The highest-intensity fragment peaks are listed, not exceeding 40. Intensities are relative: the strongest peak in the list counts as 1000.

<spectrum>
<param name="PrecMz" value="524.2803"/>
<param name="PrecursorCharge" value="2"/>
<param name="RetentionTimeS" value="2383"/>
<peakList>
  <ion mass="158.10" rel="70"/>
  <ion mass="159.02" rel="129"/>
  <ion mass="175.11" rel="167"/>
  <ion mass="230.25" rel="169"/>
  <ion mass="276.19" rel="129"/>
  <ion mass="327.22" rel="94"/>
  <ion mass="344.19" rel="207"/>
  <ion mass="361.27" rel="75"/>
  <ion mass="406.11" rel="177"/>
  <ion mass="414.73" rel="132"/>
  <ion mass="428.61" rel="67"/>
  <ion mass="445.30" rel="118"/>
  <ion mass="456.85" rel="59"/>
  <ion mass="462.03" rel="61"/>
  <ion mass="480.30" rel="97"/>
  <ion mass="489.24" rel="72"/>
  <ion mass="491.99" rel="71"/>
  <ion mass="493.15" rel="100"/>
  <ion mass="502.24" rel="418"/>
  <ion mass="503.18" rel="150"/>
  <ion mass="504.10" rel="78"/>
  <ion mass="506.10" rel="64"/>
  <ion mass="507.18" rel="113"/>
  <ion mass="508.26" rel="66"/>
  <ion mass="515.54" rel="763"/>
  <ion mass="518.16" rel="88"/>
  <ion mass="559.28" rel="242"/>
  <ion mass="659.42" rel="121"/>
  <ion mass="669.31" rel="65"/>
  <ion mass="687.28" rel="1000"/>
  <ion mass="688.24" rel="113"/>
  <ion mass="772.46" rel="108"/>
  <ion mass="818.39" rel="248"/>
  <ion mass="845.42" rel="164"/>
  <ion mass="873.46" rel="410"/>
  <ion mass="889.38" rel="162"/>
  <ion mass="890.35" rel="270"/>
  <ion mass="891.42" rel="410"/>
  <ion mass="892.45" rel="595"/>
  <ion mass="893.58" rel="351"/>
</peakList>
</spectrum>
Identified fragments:
  687.28 b5
  515.54 parent-H2O++
  873.46 b6
  559.28 b4
  344.19 b2
  175.11 y1
  845.42 a6
  159.02 Imm-W
  445.30 b3
  688.24 b5 isotope
  327.22 b2-NH3
  361.27 y2
  489.24 y3
  158.10 y1-NH3
  669.31 b5-H2O
Proposed peptides: {"[TMT6plex]-GGTNQWR": "99%"}
Calculated monoisotopic mass: 1046.5460 Da | Intensity explained: 46% | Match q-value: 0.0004 | Protein match: Protein transport protein SEC23 (PAPYR_4049, A0ABQ8UL90) | Position in protein: 416-422 | Measured neutral mass: 1046.546 Da

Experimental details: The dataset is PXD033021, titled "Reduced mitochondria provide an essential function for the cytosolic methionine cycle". This sample is of Paratrimastix pyriformis origin. The sample: material: cells; tmt channels: differential centrifugation subcellular fractions (LOPIT). The digestion used trypsin. Spectra were acquired by CID fragmentation; the instrument was Orbitrap Fusion. MS2 resolution: low (0.5 m/z tolerance).